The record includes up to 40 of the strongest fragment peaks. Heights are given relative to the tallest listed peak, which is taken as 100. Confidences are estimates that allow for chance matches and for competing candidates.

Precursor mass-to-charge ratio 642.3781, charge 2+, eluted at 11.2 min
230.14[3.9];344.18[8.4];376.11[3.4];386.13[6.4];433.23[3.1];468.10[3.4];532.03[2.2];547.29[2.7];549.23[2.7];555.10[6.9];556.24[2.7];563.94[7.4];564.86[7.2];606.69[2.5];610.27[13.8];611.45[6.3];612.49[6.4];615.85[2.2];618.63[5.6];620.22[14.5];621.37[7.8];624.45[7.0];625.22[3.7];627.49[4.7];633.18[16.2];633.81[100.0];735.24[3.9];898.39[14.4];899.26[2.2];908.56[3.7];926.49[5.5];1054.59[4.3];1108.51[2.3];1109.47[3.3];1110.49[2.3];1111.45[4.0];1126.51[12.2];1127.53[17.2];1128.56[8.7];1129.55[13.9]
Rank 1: [TMT6plex]-RYSTNGK[TMT6plex] [very likely, 95%]
Calculated monoisotopic mass: 1282.7399 Da | Error: +1.3 ppm | Bond coverage: 5 of 6 | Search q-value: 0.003 | Protein: Sorcin (SRI, P30626) | Location: 147-153 | Taxon: Homo sapiens
Labelled peaks:
y1 376.11
y2 433.23
y3 547.29
y5 735.24
y6 898.39
b1 386.13
b2 549.23
b6 908.56
parent-H2O^2 633.18
y6 13C 899.26

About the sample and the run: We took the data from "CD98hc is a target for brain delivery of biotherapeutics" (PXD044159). Material from Homo sapiens was analysed. Digest: trypsin. Peptides were fragmented with CID and the spectra were recorded on Orbitrap Fusion. Low-resolution MS/MS; allow 0.5 m/z on fragment masses.